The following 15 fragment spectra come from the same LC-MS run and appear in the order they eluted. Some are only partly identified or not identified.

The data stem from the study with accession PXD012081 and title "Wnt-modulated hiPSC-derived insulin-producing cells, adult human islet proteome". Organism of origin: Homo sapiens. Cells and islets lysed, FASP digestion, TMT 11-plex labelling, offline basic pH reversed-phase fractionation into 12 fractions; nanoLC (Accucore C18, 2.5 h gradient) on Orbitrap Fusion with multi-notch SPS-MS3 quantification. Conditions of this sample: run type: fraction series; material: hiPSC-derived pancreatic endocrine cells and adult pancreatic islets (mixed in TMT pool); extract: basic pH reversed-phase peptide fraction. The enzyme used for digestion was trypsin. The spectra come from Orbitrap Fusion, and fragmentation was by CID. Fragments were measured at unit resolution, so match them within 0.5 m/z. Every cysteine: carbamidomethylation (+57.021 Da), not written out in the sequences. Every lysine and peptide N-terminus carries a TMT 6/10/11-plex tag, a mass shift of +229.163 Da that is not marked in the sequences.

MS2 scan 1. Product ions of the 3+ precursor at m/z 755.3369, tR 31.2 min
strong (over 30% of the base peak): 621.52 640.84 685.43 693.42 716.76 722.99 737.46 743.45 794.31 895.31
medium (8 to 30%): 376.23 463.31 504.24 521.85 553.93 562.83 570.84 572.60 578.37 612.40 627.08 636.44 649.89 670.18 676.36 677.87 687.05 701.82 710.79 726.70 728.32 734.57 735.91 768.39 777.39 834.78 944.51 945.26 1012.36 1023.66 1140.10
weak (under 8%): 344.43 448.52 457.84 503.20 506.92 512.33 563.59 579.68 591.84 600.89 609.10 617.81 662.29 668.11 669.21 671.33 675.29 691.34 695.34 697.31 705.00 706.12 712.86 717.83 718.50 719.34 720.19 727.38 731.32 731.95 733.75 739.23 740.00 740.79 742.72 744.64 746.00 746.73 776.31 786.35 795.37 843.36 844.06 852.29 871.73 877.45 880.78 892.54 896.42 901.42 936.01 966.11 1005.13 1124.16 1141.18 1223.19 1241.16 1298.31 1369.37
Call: NCPS[+79.9663]PM[+15.9949]QTGATTDDSK 60% / NCP[+15.9949]S[+79.9663]PMQTGATTDDSK 20% / NCPS[+79.9663]P[+15.9949]MQTGATTDDSK 15%
The peaks do not settle the modification site.
Neutral mass: 2262.989 Da
Assignments for the first candidate: y1+ (376.23), y2+ (463.31), b2+ (504.24), y8++ (512.33), y9-H2O++ (553.93), y9++ (562.83), b7++ (570.84), b8-H3PO4++ (572.60), y3+ (578.37), b9-H3PO4++ (600.89), b8-H2O++ (612.40), b8++ (621.52), y10++ (627.08), b10-H3PO4++ (636.44), b9-H2O++ (640.84), b9++ (649.89), b4-H3PO4+ (670.18), b4-H3PO4+ isotope (671.33), y4-NH3+ or b10-H2O++ (676.36), b10++ (685.43), b11-H3PO4++ (687.05), y4+ (693.42), precursor-H3PO4+++ (722.99), b11-H2O++ (726.70), b11++ (735.91), b12-H3PO4++ (737.46), b4+ (768.39), y5-NH3+ or b12-H2O++ (777.39), y5+ (794.31), y5+ isotope (795.37), b13-H2O++ (834.78), y6-H2O+ (877.45), y6+ (895.31), y6+ isotope (896.42), b15++ (945.26), b6+ (1012.36), y8+ (1023.66)

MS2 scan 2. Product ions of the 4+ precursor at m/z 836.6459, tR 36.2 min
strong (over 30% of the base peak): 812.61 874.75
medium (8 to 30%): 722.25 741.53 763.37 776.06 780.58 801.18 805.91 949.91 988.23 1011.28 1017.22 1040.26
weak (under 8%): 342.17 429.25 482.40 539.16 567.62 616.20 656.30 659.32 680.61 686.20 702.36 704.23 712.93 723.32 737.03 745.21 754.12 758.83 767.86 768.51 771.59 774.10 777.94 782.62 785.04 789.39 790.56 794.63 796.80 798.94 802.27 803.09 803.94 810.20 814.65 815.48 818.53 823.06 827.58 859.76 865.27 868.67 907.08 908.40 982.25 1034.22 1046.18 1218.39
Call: RPGTQGHLGPEKEEEESDGEPEDSSTS picked at isotope +1 95%
Explained intensity: 51%
Bonds covered: 7 of 26
Neutral mass: 3342.554 Da (M+1 peak)
Order not shown by the fragments: R1-H7, L8-E11, K12-E14, E15-D18, G19-E20, P21-E22, D23-S24, S25-S27
Assignments: b7++ (482.40), b11++ (680.61), y7+ (722.25), y7+ isotope (723.32), a5+ (741.53), b18+++ (812.61), b20+++ (874.75), y9+ (908.40), b22+++ (949.91), b14++ (988.23), b24+++ (1017.22), b25-H2O+++ (1040.26)

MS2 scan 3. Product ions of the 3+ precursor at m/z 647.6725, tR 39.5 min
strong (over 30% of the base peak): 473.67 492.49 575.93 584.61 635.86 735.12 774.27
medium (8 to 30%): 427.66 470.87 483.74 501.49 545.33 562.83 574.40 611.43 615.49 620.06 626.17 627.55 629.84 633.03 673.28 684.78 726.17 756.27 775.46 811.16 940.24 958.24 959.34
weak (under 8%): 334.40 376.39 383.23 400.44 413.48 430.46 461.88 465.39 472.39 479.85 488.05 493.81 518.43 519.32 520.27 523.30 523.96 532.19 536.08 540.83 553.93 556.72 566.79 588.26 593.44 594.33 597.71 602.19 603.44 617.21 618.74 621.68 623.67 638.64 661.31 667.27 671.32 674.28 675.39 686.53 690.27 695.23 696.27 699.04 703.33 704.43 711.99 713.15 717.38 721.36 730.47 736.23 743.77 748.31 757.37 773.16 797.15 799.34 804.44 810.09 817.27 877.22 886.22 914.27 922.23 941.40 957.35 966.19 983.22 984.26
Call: unidentified
Neutral mass: 1939.996 Da

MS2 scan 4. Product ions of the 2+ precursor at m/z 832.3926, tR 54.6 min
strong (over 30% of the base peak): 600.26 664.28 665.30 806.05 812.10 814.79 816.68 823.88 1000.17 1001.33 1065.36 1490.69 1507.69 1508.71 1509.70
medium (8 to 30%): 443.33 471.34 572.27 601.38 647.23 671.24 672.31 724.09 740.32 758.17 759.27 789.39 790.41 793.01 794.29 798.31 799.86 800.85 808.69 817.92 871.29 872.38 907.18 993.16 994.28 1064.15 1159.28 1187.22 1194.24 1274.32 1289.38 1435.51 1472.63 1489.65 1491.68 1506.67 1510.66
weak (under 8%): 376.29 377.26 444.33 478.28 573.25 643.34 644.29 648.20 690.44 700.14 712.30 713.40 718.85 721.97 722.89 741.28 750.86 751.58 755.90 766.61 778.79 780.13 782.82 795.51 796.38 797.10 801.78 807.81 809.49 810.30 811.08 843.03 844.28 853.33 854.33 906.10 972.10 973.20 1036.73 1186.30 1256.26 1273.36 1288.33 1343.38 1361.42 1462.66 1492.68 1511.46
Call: D[-18.0106]GSEASLEWSSER 70% / DGS[-18.0106]EASLEWSSER 10% / DGSE[-18.0106]ASLEWSSER 10%
The peaks do not settle the modification site.
Neutral mass: 1662.771 Da
Assignments for the first candidate: a3+ (443.33), b3+ (471.34), y4+ (478.28), a4+ (572.27), b4+ (600.26), a5+ (643.34), y5-NH3+ (647.23), y5+ (664.28), b5+ (671.24), b5+ isotope (672.31), b6-H2O+ (740.32), b6-H2O+ isotope (741.28), b6+ (758.17), y6+ (793.01), b7-H2O+ (853.33), b7+ (871.29), y8+ (993.16), b8+ (1000.17), b9+ (1186.30), b10+ (1273.36), b12+ (1489.65)

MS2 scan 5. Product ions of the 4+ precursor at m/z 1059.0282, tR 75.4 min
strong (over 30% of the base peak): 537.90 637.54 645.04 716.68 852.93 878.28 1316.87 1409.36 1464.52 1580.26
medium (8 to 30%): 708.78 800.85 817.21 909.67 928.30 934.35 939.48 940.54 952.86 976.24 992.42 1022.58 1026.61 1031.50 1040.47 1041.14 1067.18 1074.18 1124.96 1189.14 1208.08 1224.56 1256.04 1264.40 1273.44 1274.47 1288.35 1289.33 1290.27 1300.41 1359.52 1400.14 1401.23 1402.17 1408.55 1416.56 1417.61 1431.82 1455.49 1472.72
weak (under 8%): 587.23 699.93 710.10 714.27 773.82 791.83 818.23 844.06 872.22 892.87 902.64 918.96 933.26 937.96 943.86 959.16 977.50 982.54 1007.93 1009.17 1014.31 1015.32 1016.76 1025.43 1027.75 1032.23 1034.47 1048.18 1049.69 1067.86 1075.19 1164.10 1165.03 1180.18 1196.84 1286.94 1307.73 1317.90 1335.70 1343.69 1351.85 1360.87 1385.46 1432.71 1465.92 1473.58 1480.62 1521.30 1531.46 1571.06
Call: REESPMDVDQPSPSAQDTQSIASDGTPQGEKEK picked at isotope +1 99%
Explained intensity: 57%
Bonds covered: 15 of 32
Neutral mass: 4232.084 Da (M+1 peak)
Order not shown by the fragments: R1-M6, V8-D9, P11-S12, P13-S14, T18-Q19, S23-D24, G25-T26, P27-K33
Assignments: b7++ (537.90), y7++ (637.54), b9++ (645.04), b10++ (708.78), b4-NH3+ (714.27), y9++ (716.68), b12++ (800.85), y12++ (852.93), y21+++ (878.28), b15++ (928.30), y23+++ (939.48), y14++ (952.86), b6+ (959.16), b16++ (992.42), y5-NH3+ (1031.50), y16++ (1067.18), b7+ (1074.18), b7+ isotope (1075.19), y17++ (1124.96), y18++ (1189.14), b20++ (1208.08), y19++ (1224.56), b21++ (1264.40), y7+ (1273.44), b9+ (1288.35), b9+ isotope (1289.33), b22++ (1300.41), y21++ (1316.87), b24++ (1401.23), y23++ (1408.55), b10+ (1416.56), b10+ isotope (1417.61), y9+ (1431.82), y9+ isotope (1432.71), y24++ (1472.72), y26++ (1580.26)

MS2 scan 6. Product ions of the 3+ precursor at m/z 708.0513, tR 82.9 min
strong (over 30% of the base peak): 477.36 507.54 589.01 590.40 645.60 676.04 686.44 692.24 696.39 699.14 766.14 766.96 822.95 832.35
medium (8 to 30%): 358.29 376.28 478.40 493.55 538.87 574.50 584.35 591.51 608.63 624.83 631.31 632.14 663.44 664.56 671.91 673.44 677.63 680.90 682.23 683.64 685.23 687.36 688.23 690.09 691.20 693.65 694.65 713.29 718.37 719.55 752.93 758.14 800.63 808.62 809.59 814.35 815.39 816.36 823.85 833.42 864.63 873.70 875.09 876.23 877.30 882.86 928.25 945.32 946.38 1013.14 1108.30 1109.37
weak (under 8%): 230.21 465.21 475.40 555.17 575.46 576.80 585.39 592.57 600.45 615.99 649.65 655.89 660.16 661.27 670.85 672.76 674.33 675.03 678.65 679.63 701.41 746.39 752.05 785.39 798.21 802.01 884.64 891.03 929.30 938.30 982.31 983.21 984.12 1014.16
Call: QPEEYHYLNQITK picked at isotope +1 98%
Explained intensity: 42%
Bonds covered: 11 of 12
Neutral mass: 2121.132 Da (M+1 peak)
Order not shown by the fragments: P2-E3
Assignments: b1+ or y1-H2O+ (358.29), y1+ (376.28), y2+ (477.36), y2+ isotope (478.40), b6++ (507.54), b3+ (584.35), b7++ (589.01), y3+ (590.40), y3+ isotope (591.51), b8++ (645.60), y4-NH3+ (701.41), b4+ (713.29), y4+ (718.37), y4+ isotope (719.55), b10++ (766.14), b11++ (822.95), y5+ (832.35), y5+ isotope (833.42), b12++ or y12-H2O++ (873.70), b5+ (876.23), b5+ isotope (877.30), y12++ (882.86), y6+ (945.32), y6+ isotope (946.38)

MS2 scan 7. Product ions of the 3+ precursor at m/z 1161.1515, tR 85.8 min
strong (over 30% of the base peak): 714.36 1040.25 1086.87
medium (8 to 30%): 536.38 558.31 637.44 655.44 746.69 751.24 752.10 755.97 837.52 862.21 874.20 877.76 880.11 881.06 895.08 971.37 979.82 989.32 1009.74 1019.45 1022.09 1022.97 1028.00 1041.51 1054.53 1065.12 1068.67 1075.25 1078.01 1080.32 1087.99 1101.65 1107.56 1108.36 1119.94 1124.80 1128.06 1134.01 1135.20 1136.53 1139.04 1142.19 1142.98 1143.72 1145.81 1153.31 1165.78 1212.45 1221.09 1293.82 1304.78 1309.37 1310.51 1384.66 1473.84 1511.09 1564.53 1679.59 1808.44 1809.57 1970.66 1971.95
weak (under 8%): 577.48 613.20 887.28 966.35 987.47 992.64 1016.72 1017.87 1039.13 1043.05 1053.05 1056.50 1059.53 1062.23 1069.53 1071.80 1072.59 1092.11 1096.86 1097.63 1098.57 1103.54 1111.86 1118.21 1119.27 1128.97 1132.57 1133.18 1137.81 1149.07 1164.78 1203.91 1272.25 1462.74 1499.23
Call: VNDGVCD[-18.0106]CCDGTDEYNSGVICENTCK 45% / VNDGVCDCCD[-18.0106]GTDEYNSGVICENTCK 20% / VNDGVCDCCDGTD[-18.0106]EYNSGVICENTCK 10% / VNDGVCDCCDGT[-18.0106]DEYNSGVICENTCK 10%
The peaks do not settle the modification site.
Neutral mass: 3480.433 Da
Assignments for the first candidate: b5+ (714.36), y4+ (751.24), y4+ isotope (752.10), y5-H2O+ (862.21), b6+ (874.20), y5+ (880.11), y5+ isotope (881.06), b7+ (971.37), y15++ (1009.74), y6+ (1040.25), b17++ (1086.87), y7+ (1153.31), b19++ (1164.78), b20-H2O++ (1212.45), y20++ (1304.78), y9+ (1309.37), y9+ isotope (1310.51), y21++ (1384.66), b24++ (1473.84), b12+ (1564.53), b13+ (1679.59), b14+ (1808.44), b14+ isotope (1809.57)

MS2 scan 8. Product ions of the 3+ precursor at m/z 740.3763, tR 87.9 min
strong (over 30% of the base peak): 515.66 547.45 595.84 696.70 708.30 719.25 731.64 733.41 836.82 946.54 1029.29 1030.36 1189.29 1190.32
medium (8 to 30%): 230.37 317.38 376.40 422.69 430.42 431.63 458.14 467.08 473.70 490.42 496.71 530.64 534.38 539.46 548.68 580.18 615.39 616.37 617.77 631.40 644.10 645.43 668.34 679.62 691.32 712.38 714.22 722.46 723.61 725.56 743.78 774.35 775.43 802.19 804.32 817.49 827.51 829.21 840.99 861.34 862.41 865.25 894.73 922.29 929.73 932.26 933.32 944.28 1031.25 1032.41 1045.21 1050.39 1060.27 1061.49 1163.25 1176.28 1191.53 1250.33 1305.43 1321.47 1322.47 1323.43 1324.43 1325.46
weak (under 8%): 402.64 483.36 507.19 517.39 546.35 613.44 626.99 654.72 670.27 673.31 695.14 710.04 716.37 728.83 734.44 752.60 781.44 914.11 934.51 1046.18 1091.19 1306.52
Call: AACLESAQ[+0.9840]EPAGAWGNK 30%
Neutral mass: 2218.107 Da
Assignments: y5++ (402.64), y8++ (515.66), y3+ (547.45), y9++ (580.18), b9++ (595.84), b10++ or y10++ (644.10), b4+ (645.43), b11++ or y11++ (679.62), b12++ (708.30), y4-NH3+ (716.37), y4+ (733.41), b13++ (743.78), b5+ (774.35), b5+ isotope (775.43), y5+ (804.32), b14++ (836.82), y6+ or b6+ (861.34), b15++ (865.25), b16++ (922.29), b7+ or y7+ (932.26), y8+ (1029.29), y8+ isotope (1030.36)

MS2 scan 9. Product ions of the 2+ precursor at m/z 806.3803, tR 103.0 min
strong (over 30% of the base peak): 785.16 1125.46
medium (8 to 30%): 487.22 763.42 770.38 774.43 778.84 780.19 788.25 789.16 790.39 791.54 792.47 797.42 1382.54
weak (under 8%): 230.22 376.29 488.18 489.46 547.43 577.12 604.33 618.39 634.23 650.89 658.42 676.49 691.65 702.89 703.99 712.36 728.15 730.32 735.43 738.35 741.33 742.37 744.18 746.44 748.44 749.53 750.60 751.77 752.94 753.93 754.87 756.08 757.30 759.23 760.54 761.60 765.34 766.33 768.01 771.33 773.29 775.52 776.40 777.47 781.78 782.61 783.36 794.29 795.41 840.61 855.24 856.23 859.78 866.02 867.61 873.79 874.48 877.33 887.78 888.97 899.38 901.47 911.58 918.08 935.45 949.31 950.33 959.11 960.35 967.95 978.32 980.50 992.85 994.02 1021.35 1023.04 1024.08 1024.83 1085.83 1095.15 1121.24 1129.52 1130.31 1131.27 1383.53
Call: VAFAQMTM[+15.9949]PCPN 99%
Precursor error: +0.2 ppm
Explained intensity: 24%
Bonds covered: 6 of 11
Neutral mass: 1610.746 Da
Order not shown by the fragments: V1-A4, P9-C10, P11-N12
Assignments: y4+ (487.22), y4+ isotope (488.18), b4+ (618.39), y5+ (634.23), b5+ (746.44), precursor-H2O++ (797.42), b6+ (877.33), b7-H2O+ (960.35), b7+ (978.32), b8+ (1125.46), b10+ (1382.54), b10+ isotope (1383.53)

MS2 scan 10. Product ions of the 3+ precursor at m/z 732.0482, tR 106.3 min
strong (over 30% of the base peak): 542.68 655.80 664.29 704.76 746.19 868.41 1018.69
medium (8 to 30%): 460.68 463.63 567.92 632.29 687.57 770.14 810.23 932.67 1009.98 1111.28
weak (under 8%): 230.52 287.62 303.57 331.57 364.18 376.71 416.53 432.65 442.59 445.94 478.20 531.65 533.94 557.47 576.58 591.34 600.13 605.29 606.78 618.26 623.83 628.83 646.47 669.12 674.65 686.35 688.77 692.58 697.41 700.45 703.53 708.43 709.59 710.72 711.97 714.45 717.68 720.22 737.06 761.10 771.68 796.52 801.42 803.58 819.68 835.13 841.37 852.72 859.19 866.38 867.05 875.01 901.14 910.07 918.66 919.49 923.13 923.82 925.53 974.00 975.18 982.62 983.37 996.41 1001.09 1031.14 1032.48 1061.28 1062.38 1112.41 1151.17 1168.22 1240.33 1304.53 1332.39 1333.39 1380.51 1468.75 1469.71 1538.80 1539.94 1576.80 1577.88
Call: none found
Neutral mass: 2193.123 Da

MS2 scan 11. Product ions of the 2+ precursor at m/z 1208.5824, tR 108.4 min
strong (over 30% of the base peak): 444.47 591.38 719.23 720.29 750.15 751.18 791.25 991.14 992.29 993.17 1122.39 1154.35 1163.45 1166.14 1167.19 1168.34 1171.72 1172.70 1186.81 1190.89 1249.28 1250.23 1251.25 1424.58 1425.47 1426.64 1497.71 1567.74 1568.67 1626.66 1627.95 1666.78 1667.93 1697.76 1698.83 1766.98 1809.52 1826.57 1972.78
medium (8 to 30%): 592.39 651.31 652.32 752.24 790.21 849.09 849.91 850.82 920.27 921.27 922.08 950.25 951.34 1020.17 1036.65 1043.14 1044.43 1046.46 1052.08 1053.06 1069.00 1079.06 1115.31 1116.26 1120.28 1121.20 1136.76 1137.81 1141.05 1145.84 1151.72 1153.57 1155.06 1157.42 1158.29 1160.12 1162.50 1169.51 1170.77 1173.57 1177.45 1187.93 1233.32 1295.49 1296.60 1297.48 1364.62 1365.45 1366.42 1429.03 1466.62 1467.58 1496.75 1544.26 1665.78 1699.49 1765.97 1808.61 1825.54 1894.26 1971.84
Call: TLFQ[+0.9840]ACTDEEAAVVQSCTR 70% / TLFQACTDEEAAVVQ[+0.9840]SCTR 20%
Neutral mass: 2415.150 Da
Assignments for the first candidate: b3+ (591.38), b3+ isotope (592.39), y5+ (651.31), y5+ isotope (652.32), y6+ (750.15), b5+ (791.25), y7+ or y15++ (849.09), y8+ (920.27), b6+ (951.34), y9+ (991.14), y10+ (1120.28), b8+ (1167.19), b8+ isotope (1168.34), y11+ (1249.28), y12+ (1364.62), b10+ (1425.47), b10+ isotope (1426.64), b12+ (1567.74), b13+ (1666.78), b13+ isotope (1667.93), y16-NH3+ (1808.61), y16+ (1825.54), y17+ (1972.78)

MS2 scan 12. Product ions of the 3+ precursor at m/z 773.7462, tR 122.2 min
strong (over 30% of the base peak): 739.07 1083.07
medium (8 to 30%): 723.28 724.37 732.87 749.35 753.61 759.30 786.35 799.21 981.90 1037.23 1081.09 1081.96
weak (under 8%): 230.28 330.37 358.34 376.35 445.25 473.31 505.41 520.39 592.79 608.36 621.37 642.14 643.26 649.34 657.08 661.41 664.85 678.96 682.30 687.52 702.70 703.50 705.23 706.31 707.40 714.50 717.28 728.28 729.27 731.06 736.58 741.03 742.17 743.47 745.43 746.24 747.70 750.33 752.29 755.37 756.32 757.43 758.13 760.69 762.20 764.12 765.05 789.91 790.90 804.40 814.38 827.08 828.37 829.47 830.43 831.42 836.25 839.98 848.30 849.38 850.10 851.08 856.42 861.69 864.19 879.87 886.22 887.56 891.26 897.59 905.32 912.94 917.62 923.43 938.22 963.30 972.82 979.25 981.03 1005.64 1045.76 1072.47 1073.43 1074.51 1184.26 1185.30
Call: QSYDISIVAQVDQTGSK with a sodium ion in place of a proton (+21.982 Da) (unlocalised) 90%
Neutral mass: 2318.217 Da
Assignments: y1+ (376.35), y3+ (520.39), y9++ (592.79), y4+ (621.37), b4-NH3+ (706.31), b4+ (723.28), b4+ isotope (724.37), y5+ (749.35), y5+ isotope (750.33), b12++ (786.35), y13++ (799.21), y14++ (856.42), b6+ (923.43), y15++ (938.22), y16++ (981.90)

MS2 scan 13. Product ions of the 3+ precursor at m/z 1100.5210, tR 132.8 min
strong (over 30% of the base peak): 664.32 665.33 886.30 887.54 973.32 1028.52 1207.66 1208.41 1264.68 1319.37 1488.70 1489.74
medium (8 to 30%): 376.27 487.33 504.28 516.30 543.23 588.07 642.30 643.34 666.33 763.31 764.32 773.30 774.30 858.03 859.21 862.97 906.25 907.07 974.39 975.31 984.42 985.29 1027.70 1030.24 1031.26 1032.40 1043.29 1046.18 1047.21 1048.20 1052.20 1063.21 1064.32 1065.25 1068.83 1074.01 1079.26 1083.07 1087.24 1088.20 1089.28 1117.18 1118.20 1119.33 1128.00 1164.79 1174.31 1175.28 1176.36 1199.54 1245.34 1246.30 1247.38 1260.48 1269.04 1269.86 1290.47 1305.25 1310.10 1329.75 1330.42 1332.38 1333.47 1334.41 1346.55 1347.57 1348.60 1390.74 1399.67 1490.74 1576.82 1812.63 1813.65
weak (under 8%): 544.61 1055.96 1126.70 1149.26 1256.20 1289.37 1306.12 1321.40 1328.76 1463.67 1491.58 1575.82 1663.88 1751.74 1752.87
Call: VTD[-18.0106]VM[+15.9949]ICAGASGVSSCMGDSGGPLVCQK 55% / VT[-18.0106]DVM[+15.9949]ICAGASGVSSCMGDSGGPLVCQK 30%
The peaks do not settle the modification site.
Neutral mass: 3298.541 Da
Assignments for the first candidate: y2+ (504.28), y8++ (544.61), y3+ (664.32), y3+ isotope (665.33), y4+ (763.31), y4+ isotope (764.32), b5+ (773.30), b5+ isotope (774.30), y14++ (862.97), b6+ (886.30), y15++ (906.25), y6+ (973.32), y17++ (984.42), y18++ (1027.70), y7+ (1030.24), b7+ (1046.18), b19++ or y19++ (1063.21), y8+ (1087.24), y8+ isotope (1088.20), b8+ (1117.18), b9+ or y9+ (1174.31), y22++ (1207.66), b10+ (1245.34), b10+ isotope (1246.30), b24++ (1269.04), y10+ (1289.37), b11+ (1332.38), b11+ isotope (1333.47), y11+ (1346.55), y11+ isotope (1347.57), b13+ (1488.70), b13+ isotope (1489.74)

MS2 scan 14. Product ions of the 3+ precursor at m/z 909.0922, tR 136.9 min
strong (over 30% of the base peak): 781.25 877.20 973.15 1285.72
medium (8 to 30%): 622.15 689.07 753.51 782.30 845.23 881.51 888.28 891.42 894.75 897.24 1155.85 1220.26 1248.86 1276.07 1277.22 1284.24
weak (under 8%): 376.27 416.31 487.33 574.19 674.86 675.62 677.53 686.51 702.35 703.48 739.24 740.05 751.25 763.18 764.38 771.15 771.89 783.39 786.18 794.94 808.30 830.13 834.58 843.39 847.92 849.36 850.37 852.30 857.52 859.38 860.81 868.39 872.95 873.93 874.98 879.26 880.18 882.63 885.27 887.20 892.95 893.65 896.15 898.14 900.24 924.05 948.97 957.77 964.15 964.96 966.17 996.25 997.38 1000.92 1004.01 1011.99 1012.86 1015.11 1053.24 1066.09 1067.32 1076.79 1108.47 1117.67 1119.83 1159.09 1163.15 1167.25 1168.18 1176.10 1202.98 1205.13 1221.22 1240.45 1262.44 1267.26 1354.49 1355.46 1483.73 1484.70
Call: SVASQFFTQEEGPGIDGMTTSER, carrying a sodium ion in place of a proton (+21.982 Da) at an undetermined site 90%
Neutral mass: 2724.255 Da
Assignments: b2+ (416.31), b3+ (487.33), b5+ (702.35), b5+ isotope (703.48), b11++ (753.51), y7+ (781.25), y7+ isotope (782.30), b6+ (849.36), b16++ (973.15), y21++ (1155.85), y22++ (1205.13), b22++ (1276.07)

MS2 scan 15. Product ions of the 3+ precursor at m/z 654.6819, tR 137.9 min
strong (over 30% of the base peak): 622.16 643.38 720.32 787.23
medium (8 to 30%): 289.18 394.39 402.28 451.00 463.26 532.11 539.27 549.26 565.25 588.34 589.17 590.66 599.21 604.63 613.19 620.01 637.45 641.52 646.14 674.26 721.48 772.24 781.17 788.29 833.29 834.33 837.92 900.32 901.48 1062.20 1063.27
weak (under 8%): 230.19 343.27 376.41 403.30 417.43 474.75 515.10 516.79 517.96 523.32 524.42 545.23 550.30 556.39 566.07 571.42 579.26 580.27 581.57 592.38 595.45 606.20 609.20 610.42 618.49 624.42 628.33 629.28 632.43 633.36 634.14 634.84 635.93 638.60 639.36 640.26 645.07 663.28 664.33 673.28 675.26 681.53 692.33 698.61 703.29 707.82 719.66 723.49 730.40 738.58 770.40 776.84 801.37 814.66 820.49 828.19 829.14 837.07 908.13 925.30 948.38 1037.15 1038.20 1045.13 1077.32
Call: NNSELLNN[+0.9840]LGNFINR 90% / NNSELLN[+0.9840]NLGNFINR 5%
The peaks do not settle the modification site.
Precursor error: +3.5 ppm
Explained intensity: 47%
Bonds covered: 11 of 14
Neutral mass: 1961.024 Da
Order not shown by the fragments: N1-S3, N14-R15
Assignments for the first candidate: y2+ (289.18), y3+ (402.28), y3+ isotope (403.30), y4-NH3+ or y9++ (532.11), b3+ (545.23), y4+ (549.26), y4+ isotope (550.30), b8++ (565.25), y10++ (588.34), b9++ (622.16), y5-NH3+ or a4+ (646.14), y5+ (663.28), b4+ (674.26), b4+ isotope (675.26), y6+ (720.32), y6+ isotope (721.48), b12++ (781.17), b5+ (787.23), b5+ isotope (788.29), y7+ (833.29), y7+ isotope (834.33), b6+ (900.32), b6+ isotope (901.48), y8+ (948.38), y9+ (1062.20), y9+ isotope (1063.27)